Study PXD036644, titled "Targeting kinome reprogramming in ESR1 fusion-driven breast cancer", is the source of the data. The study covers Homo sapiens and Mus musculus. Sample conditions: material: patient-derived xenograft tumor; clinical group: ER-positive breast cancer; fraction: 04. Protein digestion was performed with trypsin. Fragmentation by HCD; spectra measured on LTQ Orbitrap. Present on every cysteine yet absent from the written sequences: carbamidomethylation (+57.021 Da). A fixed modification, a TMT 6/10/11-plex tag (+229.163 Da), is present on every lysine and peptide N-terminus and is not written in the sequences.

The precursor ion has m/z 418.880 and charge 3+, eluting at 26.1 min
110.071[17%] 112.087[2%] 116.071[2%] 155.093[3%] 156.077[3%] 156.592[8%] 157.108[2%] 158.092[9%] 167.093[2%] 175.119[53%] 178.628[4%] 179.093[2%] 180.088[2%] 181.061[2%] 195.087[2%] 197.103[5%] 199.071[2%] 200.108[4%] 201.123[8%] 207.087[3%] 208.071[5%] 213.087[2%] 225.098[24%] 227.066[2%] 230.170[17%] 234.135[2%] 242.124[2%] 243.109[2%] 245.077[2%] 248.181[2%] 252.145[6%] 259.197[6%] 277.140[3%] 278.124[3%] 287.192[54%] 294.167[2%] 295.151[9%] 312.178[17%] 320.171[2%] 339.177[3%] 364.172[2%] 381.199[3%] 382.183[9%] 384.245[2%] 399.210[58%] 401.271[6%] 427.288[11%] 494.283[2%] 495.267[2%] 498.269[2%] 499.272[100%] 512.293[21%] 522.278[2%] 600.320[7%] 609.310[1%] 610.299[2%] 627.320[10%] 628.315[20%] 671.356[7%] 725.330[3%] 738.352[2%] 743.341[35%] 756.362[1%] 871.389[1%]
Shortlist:
1) GPDEDLSHR [0.99]
Modified residues: only the fixed ones
Monoisotopic mass: 1253.6203 Da
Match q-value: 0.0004
Protein match: Putative divalent cation/proton antiporter TMEM165 (TMEM165, Q9HC07)
Taxon: Homo sapiens
Measured neutral mass: 1253.618 Da
Cleavage: one end was not made by the enzyme
Peak identities: immonium H at 110.071, immonium R-NH3 at 112.087, y2(2+) at 156.592, y1-H2O at 157.108, y1-NH3 at 158.092, y1 at 175.119, internal SH-CO at 197.103, y3(2+) at 200.108, internal LS at 201.123, internal SH-H2O at 207.087, internal PD at 213.087, internal SH at 225.098, internal DE-H2O at 227.066, whole tag at 230.170, internal DE at 245.077, a1 at 259.197, b1 at 287.192, y2-H2O at 294.167, y2-NH3 at 295.151, y2 at 312.178, y3-H2O at 381.199, y3-NH3 at 382.183, b2 at 384.245, y3 at 399.210, y4-H2O at 494.283, y4-NH3 at 495.267, b3 at 499.272, y4 at 512.293, a4 at 600.320, y5-H2O at 609.310, b4-H2O at 610.299, y5 at 627.320, b4 at 628.315, b5-H2O at 725.330, y6-H2O at 738.352, b5 at 743.341, y6 at 756.362, y7 at 871.389